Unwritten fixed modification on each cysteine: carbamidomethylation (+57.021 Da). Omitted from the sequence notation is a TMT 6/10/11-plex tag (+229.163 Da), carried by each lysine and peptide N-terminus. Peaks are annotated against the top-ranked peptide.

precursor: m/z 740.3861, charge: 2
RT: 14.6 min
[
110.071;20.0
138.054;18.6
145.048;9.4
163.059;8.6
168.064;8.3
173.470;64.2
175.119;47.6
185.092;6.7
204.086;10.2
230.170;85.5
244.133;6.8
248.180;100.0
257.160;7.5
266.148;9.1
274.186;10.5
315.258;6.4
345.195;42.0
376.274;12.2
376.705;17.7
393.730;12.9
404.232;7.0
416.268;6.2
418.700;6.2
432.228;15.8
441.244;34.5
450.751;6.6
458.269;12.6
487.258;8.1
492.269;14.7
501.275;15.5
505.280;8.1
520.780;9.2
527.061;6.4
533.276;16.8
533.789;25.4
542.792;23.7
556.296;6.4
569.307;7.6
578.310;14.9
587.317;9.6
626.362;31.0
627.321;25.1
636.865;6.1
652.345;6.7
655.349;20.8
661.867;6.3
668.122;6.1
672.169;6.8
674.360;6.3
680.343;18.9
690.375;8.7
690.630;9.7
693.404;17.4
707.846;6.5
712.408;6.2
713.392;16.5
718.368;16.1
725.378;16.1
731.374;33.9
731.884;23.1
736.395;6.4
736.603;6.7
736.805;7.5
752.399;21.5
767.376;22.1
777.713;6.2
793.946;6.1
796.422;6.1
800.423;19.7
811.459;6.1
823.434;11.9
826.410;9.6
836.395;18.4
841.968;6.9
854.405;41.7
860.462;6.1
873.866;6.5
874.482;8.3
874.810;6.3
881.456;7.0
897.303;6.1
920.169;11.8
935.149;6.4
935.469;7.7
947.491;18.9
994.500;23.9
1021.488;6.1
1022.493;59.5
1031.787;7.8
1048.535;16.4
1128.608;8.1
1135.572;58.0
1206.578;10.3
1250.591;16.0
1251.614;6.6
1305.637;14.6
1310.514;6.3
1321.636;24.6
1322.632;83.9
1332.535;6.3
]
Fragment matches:
  175.119 y1 +R
  274.186 y2 +V
  458.269 y4 +PS
  626.362 y6 +PA
  713.392 y7 +S
  800.423 y8 +S
  947.491 y9 +F
  1048.535 y10 +T
  1135.572 y11 +S
  345.195 b1 +D
  432.228 b2 +S
  533.276 b3 +T
  680.343 b4 +F
  767.376 b5 +S
  854.405 b6 +S
  1022.493 b8 +PA
  1206.578 b10 +PS
  1305.637 b11 +V
  257.160 y2-NH3
  441.244 y4-NH3
  836.395 b6-H2O
  404.232 a2
  505.280 a3
  652.345 a4
  826.410 a6
  994.500 a8
  731.374 p-H2O^2
  266.148 int. PAP
  230.170 whole tag
Best match: DSTFSSPAPSVR (confidence 0.99)
PTMs: only the fixed ones
Chemical formula: C61[13C]4H103N16[15N]O22
Theoretical neutral mass: 1478.7568 Da
Error: +0.6 ppm
Source protein: Uncharacterized protein (CTHT_0015540, G0S208)
Position in protein: 166-177
Measured neutral mass: 1478.758 Da

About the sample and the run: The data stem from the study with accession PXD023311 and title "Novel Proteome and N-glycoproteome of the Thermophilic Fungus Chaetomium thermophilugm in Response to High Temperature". Organism: Thermochaetoides thermophila. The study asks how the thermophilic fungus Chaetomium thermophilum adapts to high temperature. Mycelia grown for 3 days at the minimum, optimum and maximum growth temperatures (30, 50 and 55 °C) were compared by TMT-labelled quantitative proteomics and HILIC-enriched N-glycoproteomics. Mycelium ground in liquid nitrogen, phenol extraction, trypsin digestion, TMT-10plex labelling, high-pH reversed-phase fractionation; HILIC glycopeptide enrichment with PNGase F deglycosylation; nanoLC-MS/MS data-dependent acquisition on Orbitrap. Sample conditions: strain: CGMCC 3.17990; material: mycelium; medium: CCM medium; time: 3 days growth; temperature: 30, 50 and 55 °C mixed in one TMT set; fraction: 18. Digestion was done with trypsin. Mass spectrometer: Q Exactive Plus. Fragmentation method: HCD.